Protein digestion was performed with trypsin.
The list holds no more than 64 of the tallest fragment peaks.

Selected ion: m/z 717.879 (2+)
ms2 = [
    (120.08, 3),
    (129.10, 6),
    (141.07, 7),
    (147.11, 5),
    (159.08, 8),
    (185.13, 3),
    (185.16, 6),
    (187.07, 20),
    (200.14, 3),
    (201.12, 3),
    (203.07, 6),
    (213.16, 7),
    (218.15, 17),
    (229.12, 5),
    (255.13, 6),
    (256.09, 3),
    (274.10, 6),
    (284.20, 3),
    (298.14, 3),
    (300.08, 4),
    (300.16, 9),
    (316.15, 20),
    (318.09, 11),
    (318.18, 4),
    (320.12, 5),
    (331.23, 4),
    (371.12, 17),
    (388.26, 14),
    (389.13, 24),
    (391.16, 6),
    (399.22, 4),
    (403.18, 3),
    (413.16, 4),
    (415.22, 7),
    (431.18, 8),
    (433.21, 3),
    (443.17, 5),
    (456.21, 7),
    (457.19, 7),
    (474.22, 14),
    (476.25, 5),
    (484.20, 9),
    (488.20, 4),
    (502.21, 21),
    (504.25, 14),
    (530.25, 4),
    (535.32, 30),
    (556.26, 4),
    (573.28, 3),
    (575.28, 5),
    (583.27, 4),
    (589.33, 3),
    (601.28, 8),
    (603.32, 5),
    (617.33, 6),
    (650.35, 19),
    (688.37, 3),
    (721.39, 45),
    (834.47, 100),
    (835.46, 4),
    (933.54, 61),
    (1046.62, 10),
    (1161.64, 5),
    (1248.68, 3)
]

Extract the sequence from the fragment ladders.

Precursor record: m/z 717.879 | charge 2+ | neutral mass 1433.743 Da.

y series, read from the C-terminus, starting from water plus a proton (19.018):
y1 147.11: +128.09 = K
y2 218.15: +71.04 = A
y3 331.23: +113.08 = L/I
y4 388.26: +57.03 = G
y5 535.32: +147.06 = F
y6 650.35: +115.03 = D
y7 721.39: +71.04 = A
y8 834.47: +113.08 = L/I
y9 933.54: +99.07 = V
y10 1046.62: +113.08 = L/I
y12 1248.68: +202.06 = a gap (could be A + M, or D + S, in either order)
From the last y ion up to MH+: 186.07 = a gap (could be W, or A + D, or E + G, in either order)

b ladder from the N-terminus, baseline proton = 1.007:
b 187.07: +186.06 = a gap (could be W, or A + D, or E + G, in either order)
b 274.10: +87.03 = S
b 389.13: +115.03 = D
b 502.21: +113.08 = L/I
b 601.28: +99.07 = V

Putting the steps together: <gap 186.06>SDLVLADFGLAK. This is not a full sequence. L = Leu or Ile.

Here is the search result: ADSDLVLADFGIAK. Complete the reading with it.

AD weighs 186.064, for the gap of 186.06.
Total: 1433.740 Da calculated, 1433.743 Da from the precursor.

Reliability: near certain
Interpreted peaks: 834.47 y8, 933.54 y9, 721.39 y7, 535.32 y5, 389.13 b4, 502.21 b5, 187.07 b2, 316.15 SDL internal, 650.35 y6, 371.12 b4-H2O, 218.15 y2, 388.26 y4, 474.22 a5, 318.09 DSD internal, 1046.62 y10, 300.16 LAD internal, 484.20 b5-H2O, 431.18 DSDL internal, 159.08 a2, 601.28 b6, 213.16 LV internal, 415.22 SDLV internal, 203.07 DS internal, 391.16 ADFG internal, 129.10 y1-H2O, 185.16 LV-CO internal, 274.10 b3, 147.11 y1, 229.12 DL internal, 320.12 DFG internal, 583.27 b6-H2O, 331.23 y3, 300.08 DSD-H2O internal, 399.22 VLAD internal, 318.18 FGI internal, 1248.68 y12, 185.13 LA internal, 120.08 imm(F), 201.12 y2-NH3, 573.28 a6, 433.21 DFGI internal, 200.14 y2-H2O, 284.20 VLA internal, 256.09 b3-H2O, 298.14 SDL-H2O internal